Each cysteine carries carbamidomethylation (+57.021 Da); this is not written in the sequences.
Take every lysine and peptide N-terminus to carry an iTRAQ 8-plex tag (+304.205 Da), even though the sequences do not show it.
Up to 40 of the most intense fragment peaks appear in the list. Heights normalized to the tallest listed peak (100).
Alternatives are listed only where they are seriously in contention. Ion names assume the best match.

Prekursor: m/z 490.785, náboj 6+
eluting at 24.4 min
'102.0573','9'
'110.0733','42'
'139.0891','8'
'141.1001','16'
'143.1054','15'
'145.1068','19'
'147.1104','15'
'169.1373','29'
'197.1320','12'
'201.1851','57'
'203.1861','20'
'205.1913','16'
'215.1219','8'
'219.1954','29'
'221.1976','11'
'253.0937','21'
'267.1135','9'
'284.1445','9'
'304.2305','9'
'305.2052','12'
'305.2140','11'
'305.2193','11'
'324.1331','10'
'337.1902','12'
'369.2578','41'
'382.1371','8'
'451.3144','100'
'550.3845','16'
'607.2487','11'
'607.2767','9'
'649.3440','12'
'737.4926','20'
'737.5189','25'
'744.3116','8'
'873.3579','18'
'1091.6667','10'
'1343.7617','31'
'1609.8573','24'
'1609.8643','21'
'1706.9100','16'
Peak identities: {"451.3144": "y1", "550.3845": "y2", "737.5189": "b1", "369.2578": "b1^2", "1091.6667": "b4", "1343.7617": "b6", "1609.8643": "b8", "1706.9100": "b9", "110.0733": "immonium H"}
Putative peptide: KPWAHDHEPVGTLLEAVK
Confidence: strong, 90%
Chemical formula: C114[13C]21H215N34[15N]3O35 | Matched intensity: 39%

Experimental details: The biological material was derived from Arachis hypogaea. Cleaved with trypsin. These spectra were measured on TripleTOF 5600.